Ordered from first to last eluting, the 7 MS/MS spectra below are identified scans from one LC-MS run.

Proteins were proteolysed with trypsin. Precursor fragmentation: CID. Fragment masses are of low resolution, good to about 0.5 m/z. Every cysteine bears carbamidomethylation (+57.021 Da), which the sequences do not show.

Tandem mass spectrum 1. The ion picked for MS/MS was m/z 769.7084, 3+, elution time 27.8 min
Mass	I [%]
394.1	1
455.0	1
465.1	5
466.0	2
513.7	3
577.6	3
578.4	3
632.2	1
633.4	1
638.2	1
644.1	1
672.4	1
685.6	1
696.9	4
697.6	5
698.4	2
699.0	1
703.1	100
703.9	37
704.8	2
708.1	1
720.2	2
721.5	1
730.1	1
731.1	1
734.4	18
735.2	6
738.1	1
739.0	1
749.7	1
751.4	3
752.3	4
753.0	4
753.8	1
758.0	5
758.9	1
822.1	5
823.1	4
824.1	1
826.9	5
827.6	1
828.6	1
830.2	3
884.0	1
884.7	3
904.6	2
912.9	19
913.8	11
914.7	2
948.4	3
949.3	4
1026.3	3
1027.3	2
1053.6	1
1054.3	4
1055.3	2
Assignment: EAPNAGDNAPSEKPVGEPVETAK [very high]
Fragment matches: 734.4 y14++ | 826.9 y16++ | 884.7 y17++ | 912.9 y18++ | 948.4 y19++ | 1054.3 y21++ | 703.1 y21+++ | 751.4 b8-H2O | 752.3 b8-NH3

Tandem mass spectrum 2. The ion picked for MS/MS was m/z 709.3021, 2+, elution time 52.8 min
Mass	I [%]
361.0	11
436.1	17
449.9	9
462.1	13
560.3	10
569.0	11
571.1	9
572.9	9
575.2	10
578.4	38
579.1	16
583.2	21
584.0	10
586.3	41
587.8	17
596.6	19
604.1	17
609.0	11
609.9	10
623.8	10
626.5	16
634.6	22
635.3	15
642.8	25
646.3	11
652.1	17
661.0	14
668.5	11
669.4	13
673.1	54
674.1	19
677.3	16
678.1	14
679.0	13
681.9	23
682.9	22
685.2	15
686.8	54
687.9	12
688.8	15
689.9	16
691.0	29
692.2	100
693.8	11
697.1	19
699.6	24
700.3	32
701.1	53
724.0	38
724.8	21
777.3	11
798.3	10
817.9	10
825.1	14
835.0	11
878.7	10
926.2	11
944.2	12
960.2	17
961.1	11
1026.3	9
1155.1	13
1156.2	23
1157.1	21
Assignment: NM(ox)DDDEVFAFAK [high]
Fragment matches: 436.1 y4 | 583.2 y5 | 926.2 y8 | 1156.2 y10 | 578.4 y10++ | 652.1 y11++ | 835.0 b7 | 700.3 prec-H2O++ | 701.1 prec-NH3++ | 584.0 y5 M+1 | 1157.1 y10 M+1

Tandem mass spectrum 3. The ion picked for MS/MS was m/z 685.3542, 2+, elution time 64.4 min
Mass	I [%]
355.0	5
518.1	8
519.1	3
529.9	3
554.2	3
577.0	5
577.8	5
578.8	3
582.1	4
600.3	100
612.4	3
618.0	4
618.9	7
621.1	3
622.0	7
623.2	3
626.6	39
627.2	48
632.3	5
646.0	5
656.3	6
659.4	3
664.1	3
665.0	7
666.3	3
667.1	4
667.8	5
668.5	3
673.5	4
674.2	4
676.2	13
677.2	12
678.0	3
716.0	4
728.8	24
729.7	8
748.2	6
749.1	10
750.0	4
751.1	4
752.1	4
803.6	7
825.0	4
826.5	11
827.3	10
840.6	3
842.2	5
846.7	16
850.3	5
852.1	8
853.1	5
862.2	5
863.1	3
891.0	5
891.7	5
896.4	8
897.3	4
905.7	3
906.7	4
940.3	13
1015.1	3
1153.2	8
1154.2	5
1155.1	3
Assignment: IQLYTENYQVV [high]
Fragment matches: 622.0 y5 | 852.1 y7 | 355.0 b3 | 518.1 b4 | 748.2 b6 | 862.2 b7 | 1153.2 b9 | 676.2 prec-H2O++ | 519.1 b4 M+1 | 623.2 y5 M+1 | 863.1 b7 M+1 | 1154.2 b9 M+1

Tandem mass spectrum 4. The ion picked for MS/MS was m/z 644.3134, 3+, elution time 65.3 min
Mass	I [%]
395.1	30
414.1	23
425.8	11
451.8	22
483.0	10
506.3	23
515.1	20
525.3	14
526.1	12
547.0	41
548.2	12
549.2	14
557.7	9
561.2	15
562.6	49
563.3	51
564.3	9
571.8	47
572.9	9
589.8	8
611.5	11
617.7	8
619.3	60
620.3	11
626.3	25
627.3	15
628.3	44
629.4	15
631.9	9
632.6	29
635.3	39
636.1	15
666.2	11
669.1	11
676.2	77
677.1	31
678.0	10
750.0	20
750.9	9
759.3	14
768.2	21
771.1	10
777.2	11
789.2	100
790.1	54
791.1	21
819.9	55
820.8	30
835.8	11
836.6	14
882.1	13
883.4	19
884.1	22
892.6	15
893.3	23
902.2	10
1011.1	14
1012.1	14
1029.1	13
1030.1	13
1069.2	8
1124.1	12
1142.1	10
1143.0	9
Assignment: EYPNSYQFIIDM(ox)PGLK [very high]
Fragment matches: 414.1 y4 | 561.2 y5 | 676.2 y6 | 789.2 y7 | 902.2 y8 | 451.8 y8++ | 525.3 y9++ | 819.9 y14++ | 515.1 b8++ | 571.8 b9++ | 628.3 b10++ | 759.3 b12++ | 562.6 b9-H2O++ | 619.3 b10-H2O++ | 677.1 y6 M+1 | 790.1 y7 M+1

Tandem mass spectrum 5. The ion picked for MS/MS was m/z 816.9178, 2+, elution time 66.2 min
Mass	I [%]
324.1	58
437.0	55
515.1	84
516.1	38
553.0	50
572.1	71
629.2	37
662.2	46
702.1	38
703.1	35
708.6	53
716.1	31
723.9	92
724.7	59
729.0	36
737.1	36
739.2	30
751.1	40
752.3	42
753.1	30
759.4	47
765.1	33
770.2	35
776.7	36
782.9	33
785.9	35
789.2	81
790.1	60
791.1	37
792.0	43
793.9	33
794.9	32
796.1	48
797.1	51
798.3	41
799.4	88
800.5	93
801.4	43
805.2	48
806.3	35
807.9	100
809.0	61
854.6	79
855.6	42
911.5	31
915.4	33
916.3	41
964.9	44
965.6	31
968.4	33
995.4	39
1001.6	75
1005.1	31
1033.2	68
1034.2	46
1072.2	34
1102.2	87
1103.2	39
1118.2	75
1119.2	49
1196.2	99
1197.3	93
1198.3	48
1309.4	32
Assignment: DAHIYEFELPGLTK [very high]
Fragment matches: 515.1 y5 | 1033.2 y9 | 1196.2 y10 | 1309.4 y11 | 723.9 y12++ | 759.4 y13++ | 324.1 b3 | 437.0 b4 | 729.0 b6 | 1005.1 b8 | 1118.2 b9 | 807.9 prec-H2O++ | 516.1 y5 M+1 | 1034.2 y9 M+1 | 1119.2 b9 M+1 | 1197.3 y10 M+1

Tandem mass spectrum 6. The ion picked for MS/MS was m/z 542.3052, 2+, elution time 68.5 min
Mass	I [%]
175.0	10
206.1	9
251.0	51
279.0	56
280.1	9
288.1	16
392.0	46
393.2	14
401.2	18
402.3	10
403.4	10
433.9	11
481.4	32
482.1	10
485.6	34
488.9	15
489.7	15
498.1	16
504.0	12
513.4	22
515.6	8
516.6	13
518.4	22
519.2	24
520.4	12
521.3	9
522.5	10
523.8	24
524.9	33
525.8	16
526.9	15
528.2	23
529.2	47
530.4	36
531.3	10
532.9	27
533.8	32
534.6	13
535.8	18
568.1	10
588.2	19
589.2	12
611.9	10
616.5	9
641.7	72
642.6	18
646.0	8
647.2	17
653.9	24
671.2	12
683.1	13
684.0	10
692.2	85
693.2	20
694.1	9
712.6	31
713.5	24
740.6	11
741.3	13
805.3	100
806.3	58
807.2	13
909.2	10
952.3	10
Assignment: MFLYQILR [very high]
Fragment matches: 175.0 y1 | 288.1 y2 | 401.2 y3 | 529.2 y4 | 692.2 y5 | 805.3 y6 | 952.3 y7 | 279.0 b2 | 392.0 b3 | 683.1 b5 | 251.0 a2 | 393.2 b3 M+1 | 693.2 y5 M+1 | 806.3 y6 M+1

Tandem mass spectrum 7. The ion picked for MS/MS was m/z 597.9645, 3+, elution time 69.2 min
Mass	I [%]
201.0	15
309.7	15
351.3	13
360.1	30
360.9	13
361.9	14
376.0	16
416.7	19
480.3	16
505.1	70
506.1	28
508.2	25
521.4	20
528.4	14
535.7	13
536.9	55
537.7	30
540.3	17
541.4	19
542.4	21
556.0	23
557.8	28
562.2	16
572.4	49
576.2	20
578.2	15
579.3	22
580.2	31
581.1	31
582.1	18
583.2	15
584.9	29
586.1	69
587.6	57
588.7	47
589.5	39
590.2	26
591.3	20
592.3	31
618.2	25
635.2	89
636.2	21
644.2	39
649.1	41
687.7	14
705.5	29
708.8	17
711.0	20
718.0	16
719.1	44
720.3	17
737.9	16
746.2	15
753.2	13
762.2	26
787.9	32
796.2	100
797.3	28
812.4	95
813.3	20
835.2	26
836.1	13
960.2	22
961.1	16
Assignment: SIIDMDADVITIENSR [high]
Fragment matches: 505.1 y4 | 618.2 y5 | 309.7 y5++ | 719.1 y6 | 796.2 y14++ | 201.0 b2 | 746.2 b7 | 587.6 b11++ | 644.2 b12++ | 708.8 b13++ | 528.4 b10-H2O++ | 592.3 prec-H2O+++ | 506.1 y4 M+1 | 720.3 y6 M+1